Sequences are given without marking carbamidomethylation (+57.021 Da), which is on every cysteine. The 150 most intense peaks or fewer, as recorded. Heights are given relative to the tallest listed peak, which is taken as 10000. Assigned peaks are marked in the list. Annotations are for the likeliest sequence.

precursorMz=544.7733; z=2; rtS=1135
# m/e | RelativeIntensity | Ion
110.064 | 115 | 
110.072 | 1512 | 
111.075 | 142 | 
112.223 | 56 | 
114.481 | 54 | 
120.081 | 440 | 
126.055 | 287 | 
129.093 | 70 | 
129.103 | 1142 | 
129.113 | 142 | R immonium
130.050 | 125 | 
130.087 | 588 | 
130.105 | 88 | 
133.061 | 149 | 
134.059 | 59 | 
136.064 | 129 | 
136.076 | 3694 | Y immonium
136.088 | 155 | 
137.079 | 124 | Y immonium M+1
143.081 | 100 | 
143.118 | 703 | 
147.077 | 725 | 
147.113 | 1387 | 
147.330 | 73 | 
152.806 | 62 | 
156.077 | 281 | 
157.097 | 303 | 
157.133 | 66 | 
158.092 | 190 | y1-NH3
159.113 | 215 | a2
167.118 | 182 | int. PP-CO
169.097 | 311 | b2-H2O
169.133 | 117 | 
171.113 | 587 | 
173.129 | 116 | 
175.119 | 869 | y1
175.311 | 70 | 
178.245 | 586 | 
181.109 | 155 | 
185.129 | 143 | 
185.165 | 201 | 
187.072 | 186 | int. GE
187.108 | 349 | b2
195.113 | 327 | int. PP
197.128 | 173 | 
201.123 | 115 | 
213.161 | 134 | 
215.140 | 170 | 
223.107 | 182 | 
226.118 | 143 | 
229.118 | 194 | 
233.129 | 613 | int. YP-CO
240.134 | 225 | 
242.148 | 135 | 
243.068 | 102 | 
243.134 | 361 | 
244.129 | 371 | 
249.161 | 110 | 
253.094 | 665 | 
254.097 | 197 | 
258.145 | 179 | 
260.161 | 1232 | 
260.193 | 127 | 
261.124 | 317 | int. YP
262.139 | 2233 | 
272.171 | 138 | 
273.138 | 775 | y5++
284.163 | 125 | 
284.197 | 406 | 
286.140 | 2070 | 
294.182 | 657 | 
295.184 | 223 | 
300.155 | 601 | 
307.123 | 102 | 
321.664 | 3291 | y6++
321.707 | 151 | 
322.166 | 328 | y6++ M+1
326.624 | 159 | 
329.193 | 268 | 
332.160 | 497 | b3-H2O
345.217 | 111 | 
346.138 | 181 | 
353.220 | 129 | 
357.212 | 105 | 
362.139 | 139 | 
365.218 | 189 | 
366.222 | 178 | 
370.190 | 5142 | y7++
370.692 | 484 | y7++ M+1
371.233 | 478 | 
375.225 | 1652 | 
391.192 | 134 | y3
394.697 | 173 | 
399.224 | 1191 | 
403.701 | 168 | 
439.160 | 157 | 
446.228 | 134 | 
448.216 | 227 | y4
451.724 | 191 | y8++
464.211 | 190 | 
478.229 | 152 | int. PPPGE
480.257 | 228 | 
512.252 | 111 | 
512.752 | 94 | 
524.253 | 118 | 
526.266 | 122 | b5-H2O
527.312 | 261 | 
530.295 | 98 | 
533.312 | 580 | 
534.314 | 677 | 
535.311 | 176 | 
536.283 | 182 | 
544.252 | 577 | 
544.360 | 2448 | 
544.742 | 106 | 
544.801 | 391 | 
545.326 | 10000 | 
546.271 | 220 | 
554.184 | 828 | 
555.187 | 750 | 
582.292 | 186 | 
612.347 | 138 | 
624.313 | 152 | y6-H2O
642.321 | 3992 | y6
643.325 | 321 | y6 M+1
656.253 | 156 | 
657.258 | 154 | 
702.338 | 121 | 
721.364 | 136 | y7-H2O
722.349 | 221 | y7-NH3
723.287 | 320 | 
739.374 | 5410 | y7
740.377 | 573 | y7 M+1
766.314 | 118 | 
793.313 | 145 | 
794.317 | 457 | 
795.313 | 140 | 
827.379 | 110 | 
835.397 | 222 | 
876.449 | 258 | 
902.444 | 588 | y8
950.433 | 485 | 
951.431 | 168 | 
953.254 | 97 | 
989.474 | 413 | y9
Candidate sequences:
  VSYPPPGESR (confidence 99%)
PTMs: none | Molecular formula: C48H73N13O16 | Explained intensity: 38% | Bond coverage: 8 of 9 | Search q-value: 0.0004 | Measured neutral mass: 1087.532 Da | Order taken from the database: E8-S9
Another precursor seems to contribute: HDADDPAAFK/2 at m/z 543.75, with y1 147.113, b2 253.094, y2 294.182, y3 365.218, b4 439.160, y5 533.312, b5 554.184, b8 793.313

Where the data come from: Sample from Moorella thermoacetica ATCC 39073. Proteomics of the Moorella thermoacetica-CdS photosynthetic biohybrid system, aiming to clarify electron transport, CO2 fixation and energy production. Sample conditions: strain: ATCC 39073. Proteins were subjected to digestion with trypsin. Data were collected with HCD fragmentation on Orbitrap Fusion Lumos.